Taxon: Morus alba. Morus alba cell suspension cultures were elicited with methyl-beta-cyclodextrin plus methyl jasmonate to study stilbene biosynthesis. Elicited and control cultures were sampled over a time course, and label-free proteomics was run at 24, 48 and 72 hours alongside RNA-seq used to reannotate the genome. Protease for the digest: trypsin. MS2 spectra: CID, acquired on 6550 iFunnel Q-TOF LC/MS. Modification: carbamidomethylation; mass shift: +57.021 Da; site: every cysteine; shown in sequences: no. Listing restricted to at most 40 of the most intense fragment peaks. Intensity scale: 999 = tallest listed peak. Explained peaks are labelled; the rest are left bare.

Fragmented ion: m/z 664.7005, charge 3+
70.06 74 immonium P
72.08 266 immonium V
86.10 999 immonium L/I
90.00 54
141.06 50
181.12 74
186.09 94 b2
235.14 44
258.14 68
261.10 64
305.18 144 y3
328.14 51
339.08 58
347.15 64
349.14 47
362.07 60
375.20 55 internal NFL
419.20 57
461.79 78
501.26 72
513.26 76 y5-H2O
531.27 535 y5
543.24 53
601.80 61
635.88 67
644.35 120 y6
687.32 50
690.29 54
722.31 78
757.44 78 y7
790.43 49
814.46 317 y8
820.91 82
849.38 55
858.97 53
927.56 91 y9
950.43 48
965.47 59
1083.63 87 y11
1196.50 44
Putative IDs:
1. ANNFLYVSGVLGLIPETGK (90%)
PTMs: none
Theoretical neutral mass: 1991.0728 Da
Precursor mass error: +3.5 ppm
Bonds covered: 8 of 18
Observed mass: 1991.080 Da
Order not shown by the fragments: A1-N2, N3-S8, G9-V10, P15-E16, T17-K19